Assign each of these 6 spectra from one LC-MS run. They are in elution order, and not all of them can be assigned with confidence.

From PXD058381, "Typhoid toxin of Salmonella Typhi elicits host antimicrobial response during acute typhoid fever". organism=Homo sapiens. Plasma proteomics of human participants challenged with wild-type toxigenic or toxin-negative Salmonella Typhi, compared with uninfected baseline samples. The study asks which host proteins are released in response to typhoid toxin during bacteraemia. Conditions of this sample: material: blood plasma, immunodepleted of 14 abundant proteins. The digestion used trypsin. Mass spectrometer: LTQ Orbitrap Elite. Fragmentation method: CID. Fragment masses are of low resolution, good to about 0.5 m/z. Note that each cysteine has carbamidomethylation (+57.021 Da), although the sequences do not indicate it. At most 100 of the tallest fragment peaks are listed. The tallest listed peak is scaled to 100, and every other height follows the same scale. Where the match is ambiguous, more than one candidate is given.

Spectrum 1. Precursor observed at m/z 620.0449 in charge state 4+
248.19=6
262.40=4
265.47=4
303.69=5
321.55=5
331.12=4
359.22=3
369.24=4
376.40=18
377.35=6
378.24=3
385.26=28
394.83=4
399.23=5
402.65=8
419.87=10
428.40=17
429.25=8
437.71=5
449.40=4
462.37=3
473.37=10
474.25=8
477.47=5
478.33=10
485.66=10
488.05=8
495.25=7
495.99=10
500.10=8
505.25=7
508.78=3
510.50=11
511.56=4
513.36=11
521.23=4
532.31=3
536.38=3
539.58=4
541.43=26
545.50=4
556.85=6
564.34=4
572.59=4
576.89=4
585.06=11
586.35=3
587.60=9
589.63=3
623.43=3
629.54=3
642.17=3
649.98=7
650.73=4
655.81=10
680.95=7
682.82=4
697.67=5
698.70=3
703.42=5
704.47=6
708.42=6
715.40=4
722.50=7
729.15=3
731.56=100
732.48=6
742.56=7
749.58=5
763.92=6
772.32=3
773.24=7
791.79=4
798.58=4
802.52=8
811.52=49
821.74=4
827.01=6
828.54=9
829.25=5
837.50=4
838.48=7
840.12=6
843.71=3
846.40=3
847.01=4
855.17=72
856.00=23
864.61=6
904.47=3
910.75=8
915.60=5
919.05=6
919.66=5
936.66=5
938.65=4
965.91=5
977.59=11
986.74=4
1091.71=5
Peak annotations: 715.40 -> y6; 828.54 -> y7 +L; 915.60 -> y8 +S; 488.05 -> y13+++; 811.52 -> y14++ +C; 541.43 -> y14+++; 855.17 -> y15++ +S; 655.81 -> y17+++ +QQ; 385.26 -> b4; 513.36 -> b5 +Q; 802.52 -> y14-H2O++; 838.48 -> b8-H2O; 731.56 -> y13++ or b13++
Best hit: PTVSQQQSCPTCSTSLLNGHFK
Posterior probability: 0.99

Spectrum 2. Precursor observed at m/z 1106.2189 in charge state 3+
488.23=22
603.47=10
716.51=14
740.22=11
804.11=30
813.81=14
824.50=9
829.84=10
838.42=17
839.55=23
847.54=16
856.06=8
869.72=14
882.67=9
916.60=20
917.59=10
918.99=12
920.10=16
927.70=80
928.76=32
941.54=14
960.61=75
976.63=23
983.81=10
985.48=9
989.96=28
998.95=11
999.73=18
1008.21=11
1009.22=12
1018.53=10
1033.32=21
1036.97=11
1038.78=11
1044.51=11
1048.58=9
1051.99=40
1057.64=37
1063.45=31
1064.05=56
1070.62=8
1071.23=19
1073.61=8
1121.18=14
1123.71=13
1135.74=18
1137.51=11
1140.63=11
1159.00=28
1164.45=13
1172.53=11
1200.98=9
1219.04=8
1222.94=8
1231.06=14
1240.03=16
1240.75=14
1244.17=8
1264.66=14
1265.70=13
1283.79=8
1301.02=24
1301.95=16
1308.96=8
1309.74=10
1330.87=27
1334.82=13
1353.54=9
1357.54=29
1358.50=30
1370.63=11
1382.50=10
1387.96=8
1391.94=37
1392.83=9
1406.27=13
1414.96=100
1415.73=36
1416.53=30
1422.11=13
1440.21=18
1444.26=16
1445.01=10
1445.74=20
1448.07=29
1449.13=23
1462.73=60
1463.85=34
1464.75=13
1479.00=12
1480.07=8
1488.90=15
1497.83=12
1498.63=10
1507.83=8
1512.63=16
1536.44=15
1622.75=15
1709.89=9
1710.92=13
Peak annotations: 488.23 -> y4; 603.47 -> y5 +N[Deamidated]; 716.51 -> y6 +L; 916.60 -> y8 +SL; 1264.66 -> y11 +CST; 1462.73 -> y13 +PT; 1622.75 -> y14 +C; 1709.89 -> y15 +S; 983.81 -> y17++ +QQ; 1140.63 -> y20++ +VSQ; 1448.07 -> y25++; 1063.45 -> y28+++ +GHV; 838.42 -> b7; 1135.74 -> b10 +PTV; 1222.94 -> b11 +S; 1479.00 -> b13 +QQ; 804.11 -> b14++ +Q; 847.54 -> b15++ +S; 927.70 -> b16++ +C; 1200.98 -> b21++; 1244.17 -> b22++ +S; 1301.02 -> b23++ +L; 1357.54 -> b24++ +L; 1414.96 -> b25++ +N[Deamidated]; 1265.70 -> y11 M+1; 1463.85 -> y13 M+1; 1480.07 -> b13 M+1
Best hit: KGHVLFRPTVSQQQSCPTCSTSLLN[Deamidated]GHFK at M+1
Posterior probability: 0.65
Other possibilities: KGHVLFRPTVSQQ[Deamidated]QSCPTCSTSLLN[Deamidated]GHFK, probability 0.10; KGHVLFRPTVSQQQ[Deamidated]SCPTCSTSLLN[Deamidated]GHFK, probability 0.05; KGHVLFRPTVSQ[Deamidated]QQSCPTCSTSLLN[Deamidated]GHFK, probability 0.05

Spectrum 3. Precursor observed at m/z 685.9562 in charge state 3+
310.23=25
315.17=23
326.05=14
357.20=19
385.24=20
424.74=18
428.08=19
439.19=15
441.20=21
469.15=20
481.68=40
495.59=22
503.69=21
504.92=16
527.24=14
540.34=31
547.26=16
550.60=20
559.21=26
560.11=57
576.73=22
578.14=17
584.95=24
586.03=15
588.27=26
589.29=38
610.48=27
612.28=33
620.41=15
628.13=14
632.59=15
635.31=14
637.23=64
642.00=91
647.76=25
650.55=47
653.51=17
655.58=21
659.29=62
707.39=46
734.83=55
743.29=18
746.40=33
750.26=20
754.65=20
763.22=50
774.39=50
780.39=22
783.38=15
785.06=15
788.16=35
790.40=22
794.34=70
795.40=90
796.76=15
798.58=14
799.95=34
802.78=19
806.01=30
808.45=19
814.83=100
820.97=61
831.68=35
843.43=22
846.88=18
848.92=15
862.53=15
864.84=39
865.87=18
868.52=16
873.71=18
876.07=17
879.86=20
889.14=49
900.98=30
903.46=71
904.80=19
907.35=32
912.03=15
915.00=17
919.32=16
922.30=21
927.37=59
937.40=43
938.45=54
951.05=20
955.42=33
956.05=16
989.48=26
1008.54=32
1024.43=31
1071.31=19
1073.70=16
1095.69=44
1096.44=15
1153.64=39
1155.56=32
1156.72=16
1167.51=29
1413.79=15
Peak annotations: 310.23 -> y2 +YK; 439.19 -> y3 +E; 540.34 -> y4 +T; 903.46 -> y7 +N[Deamidated]TF; 560.11 -> y9++ +SE; 642.00 -> y10++ +Y; 734.83 -> y12++ +AD; 814.83 -> y13++ +C; 315.17 -> b3 +GQE; 588.27 -> b5 +LC; 659.29 -> b6 +A; 774.39 -> b7 +D; 937.40 -> b8 +Y; 469.15 -> b8++; 1024.43 -> b9 +S; 955.42 -> b16++; 503.69 -> b9-H2O++; 864.84 -> b15-H2O++
Best hit: GQELCADYSEN[Deamidated]TFTEYK
Posterior probability: 0.98

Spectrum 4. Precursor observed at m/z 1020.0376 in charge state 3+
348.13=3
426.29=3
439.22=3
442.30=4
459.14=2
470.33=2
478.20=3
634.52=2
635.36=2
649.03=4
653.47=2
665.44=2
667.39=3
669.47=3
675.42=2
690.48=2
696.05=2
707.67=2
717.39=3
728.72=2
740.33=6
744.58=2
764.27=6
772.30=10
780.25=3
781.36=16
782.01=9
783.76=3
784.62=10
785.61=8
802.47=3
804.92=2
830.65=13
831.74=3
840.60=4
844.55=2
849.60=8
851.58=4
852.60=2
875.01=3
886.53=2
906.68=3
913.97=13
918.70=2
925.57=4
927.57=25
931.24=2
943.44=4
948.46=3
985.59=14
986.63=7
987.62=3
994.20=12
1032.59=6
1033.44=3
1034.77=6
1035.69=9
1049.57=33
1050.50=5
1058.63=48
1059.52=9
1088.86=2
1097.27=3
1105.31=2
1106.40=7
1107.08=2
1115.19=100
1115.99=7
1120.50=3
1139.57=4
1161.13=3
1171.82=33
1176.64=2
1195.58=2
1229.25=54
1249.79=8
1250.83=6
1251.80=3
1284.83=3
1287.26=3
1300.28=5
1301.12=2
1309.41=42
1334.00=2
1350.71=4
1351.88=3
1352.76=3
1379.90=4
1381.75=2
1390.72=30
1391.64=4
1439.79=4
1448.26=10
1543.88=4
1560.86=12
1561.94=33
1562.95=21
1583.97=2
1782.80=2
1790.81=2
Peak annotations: 764.27 -> y7; 784.62 -> y13++; 849.60 -> y14++ +E; 913.97 -> y15++ +E; 994.20 -> y16++ +C; 1058.63 -> y17++ +E; 1115.19 -> y18++ +L; 1171.82 -> y19++ +I; 781.36 -> y19+++; 1229.25 -> y20++ +D; 1309.41 -> y21++ +C; 1390.72 -> y22++ +Y; 927.57 -> y22+++; 1448.26 -> y23++ +D; 442.30 -> b3 +YDY; 717.39 -> b5 +CD; 943.44 -> b7 +IL; 1176.64 -> b18++; 1049.57 -> y17-H2O++
Best hit: YDYCDILECEEECMHCSGENYD[Dehydrated]GK
Posterior probability: 0.70
Other possibilities: YDYCDILECEEECMHCSGE[Dehydrated]NYDGK, probability 0.10
Localization is not certain.

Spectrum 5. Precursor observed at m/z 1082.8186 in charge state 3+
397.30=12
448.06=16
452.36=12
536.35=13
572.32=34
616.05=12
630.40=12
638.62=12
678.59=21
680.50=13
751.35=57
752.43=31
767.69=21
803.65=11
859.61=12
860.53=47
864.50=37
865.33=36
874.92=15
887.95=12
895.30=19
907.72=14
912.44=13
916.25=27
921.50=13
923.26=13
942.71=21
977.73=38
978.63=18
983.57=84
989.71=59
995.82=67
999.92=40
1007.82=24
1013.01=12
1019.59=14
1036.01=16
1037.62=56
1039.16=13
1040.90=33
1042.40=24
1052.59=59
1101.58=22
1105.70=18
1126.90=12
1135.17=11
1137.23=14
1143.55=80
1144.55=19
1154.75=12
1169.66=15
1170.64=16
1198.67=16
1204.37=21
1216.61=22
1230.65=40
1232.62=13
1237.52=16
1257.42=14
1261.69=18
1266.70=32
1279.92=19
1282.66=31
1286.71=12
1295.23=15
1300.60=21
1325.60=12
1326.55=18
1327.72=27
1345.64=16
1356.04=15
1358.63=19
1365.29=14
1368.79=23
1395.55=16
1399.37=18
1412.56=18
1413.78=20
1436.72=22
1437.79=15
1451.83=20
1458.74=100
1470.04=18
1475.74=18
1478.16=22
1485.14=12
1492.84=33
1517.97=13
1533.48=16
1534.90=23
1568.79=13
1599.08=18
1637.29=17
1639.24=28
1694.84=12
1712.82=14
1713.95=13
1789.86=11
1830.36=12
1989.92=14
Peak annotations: 803.65 -> y7; 860.53 -> y8 +G; 989.71 -> y9 +E; 1143.55 -> y11 +PG; 572.32 -> y11++; 1230.65 -> y12 +S; 616.05 -> y12++; 1358.63 -> y13 +Q; 859.61 -> y16++ +TEE; 895.30 -> y17++ +A; 1492.84 -> y27++; 1101.58 -> b9; 1232.62 -> b10 +M; 1345.64 -> b11 +L; 1458.74 -> b12 +L; 1052.59 -> b18++; 1436.72 -> b26++; 921.50 -> b8-NH3; 1327.72 -> b11-H2O; 1144.55 -> y11 M+1
Best hit: VYPGEQYTYMLLATEEQSPGEGD[Dehydrated]GNCVTR
Posterior probability: 0.55
Other possibilities: VYPGEQYTYMLLATEEQSPGEGDGNCVT[Dehydrated]R, probability 0.30
Localization is not certain.

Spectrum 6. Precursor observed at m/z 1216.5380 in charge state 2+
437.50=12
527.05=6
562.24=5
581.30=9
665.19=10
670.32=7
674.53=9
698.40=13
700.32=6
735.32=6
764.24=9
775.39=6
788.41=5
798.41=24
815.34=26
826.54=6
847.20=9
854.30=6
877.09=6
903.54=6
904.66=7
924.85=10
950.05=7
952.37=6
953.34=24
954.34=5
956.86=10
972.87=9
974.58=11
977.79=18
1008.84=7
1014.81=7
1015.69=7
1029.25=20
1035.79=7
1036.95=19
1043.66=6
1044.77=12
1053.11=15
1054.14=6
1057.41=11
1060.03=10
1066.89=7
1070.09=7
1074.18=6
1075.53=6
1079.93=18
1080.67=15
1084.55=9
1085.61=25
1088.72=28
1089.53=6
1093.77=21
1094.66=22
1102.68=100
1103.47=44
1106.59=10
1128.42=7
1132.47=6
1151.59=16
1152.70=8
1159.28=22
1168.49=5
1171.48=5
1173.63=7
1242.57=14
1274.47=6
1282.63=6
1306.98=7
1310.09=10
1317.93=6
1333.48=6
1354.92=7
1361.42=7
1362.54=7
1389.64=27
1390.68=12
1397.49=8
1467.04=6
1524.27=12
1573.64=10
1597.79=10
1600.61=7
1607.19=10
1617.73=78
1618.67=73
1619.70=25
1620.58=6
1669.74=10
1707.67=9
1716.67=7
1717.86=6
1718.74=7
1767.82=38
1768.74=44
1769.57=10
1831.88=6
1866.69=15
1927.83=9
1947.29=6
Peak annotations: 665.19 -> y5; 764.24 -> y6 +V; 1085.61 -> y9 +HLA; 1617.73 -> y14; 1716.67 -> y15 +V; 1831.88 -> y16 +D; 815.34 -> b7; 1597.79 -> b14; 1767.82 -> b16 +AV; 1927.83 -> b17 +C; 1102.68 -> b19++ +EF; 698.40 -> b6-H2O; 798.41 -> b7-NH3; 1242.57 -> b11-H2O; 1159.28 -> y20++ or b10; 1618.67 -> y14 M+1; 1717.86 -> y15 M+1; 1768.74 -> b16 M+1
Best hit: N[Deamidated]GQWNDVPCSTSHLAVCEFPI
Posterior probability: 0.65
Other possibilities: NGQWN[Deamidated]DVPCSTSHLAVCEFPI, probability 0.25
Localization is not certain.